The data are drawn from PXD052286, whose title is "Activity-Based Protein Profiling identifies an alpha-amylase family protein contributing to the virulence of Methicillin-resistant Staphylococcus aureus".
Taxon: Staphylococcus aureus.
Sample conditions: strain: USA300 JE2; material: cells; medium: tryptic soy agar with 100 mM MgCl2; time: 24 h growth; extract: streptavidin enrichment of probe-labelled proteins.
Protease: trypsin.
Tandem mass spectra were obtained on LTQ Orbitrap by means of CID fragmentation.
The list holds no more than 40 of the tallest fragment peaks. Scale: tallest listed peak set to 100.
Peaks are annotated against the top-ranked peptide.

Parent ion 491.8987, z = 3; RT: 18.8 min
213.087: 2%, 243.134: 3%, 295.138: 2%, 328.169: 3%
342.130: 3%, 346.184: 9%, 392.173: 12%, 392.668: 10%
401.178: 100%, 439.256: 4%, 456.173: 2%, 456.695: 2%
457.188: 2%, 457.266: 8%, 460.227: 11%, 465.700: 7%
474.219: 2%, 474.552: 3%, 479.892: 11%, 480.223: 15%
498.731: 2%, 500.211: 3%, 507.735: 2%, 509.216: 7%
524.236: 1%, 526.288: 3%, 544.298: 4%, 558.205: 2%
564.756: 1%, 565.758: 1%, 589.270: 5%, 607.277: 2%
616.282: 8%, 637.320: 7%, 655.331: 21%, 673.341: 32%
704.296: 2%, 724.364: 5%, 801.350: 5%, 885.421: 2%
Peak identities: 213.087 is int. PD, 243.134 is b2, 295.138 is y5²⁺, 342.130 is int. EPD, 346.184 is y3, 392.173 is y7-H2O²⁺, 392.668 is y7-NH3²⁺, 401.178 is y7²⁺, 439.256 is b4-H2O, 456.173 is int. PDEN, 456.695 is y8-H2O²⁺, 457.188 is y8-NH3²⁺, 457.266 is b4, 460.227 is y4, 465.700 is y8²⁺, 500.211 is y9-H2O²⁺, 509.216 is y9²⁺, 526.288 is b5-H2O, 544.298 is b5, 565.758 is y10²⁺, 589.270 is y5, 607.277 is y11-H2O²⁺, 616.282 is y11²⁺, 655.331 is b6-H2O, 673.341 is b6, 704.296 is y6, 801.350 is y7, 885.421 is b8
Peptide call: LETISEPDENGNR - 99%
PTMs: none
Elemental formula: C59H96N18O26
Error: -0.0 ppm
Species: Staphylococcus aureus